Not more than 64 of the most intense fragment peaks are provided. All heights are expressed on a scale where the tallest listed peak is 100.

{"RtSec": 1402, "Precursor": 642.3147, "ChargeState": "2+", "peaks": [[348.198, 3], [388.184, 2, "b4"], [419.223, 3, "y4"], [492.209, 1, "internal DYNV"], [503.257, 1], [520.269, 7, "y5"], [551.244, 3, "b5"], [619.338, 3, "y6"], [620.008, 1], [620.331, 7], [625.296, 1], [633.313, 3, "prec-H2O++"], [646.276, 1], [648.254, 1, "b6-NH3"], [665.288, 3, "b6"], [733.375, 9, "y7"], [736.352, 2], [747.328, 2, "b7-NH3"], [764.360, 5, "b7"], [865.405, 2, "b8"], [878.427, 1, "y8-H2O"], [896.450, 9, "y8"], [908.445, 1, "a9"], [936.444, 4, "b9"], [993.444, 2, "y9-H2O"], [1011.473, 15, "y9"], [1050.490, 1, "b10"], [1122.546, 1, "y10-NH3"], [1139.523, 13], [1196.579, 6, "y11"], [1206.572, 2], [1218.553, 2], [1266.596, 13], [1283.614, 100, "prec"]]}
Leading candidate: SGKDYNVTANSK (confidence 0.99)
Monoisotopic mass: 1282.6153 Da
Bond coverage: 9 of 11
Precursor neutral mass: 1282.615 Da
Termini: one end was not made by the enzyme
Residues whose order the peaks leave open: G2-K3, S11-K12

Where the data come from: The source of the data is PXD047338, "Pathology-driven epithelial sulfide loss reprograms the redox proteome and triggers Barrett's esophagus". Sample organism: Homo sapiens. Proteins were digested with trypsin. MS/MS acquired on timsTOF Pro 2.